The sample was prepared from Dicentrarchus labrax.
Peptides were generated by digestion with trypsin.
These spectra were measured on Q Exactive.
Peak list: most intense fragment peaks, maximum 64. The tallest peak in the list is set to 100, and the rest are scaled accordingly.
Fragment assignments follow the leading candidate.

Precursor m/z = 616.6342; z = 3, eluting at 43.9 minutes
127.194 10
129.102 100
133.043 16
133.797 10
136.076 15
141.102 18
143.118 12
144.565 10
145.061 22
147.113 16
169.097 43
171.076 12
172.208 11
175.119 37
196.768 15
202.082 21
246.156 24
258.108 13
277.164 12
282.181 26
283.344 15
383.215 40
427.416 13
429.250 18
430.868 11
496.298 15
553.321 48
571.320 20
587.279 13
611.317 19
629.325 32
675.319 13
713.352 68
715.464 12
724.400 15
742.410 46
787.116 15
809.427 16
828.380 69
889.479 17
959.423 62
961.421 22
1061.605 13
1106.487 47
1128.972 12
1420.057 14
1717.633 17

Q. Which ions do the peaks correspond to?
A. y1+ = 175.119, y2+ = 246.156, y3+ = 383.215, y4+ = 496.298, y5+ = 553.321, y5++ = 277.164, y6+ = 713.352, y7+ = 828.380, y8+ = 959.423, y9+ = 1106.487, b2+ = 145.061, b7+ = 629.325, b8+ = 742.410, b9+ = 889.479, b7-H2O+ = 611.317, b8-H2O+ = 724.400, int. PA-CO = 141.102, int. PA = 169.097, int. PAI = 282.181, int. PAIF = 429.250, int. PAIFMD = 675.319, immonium C(cam) = 133.043

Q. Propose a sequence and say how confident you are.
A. SGSTKPAIFMDC(+57.02)GIHAR, 0.99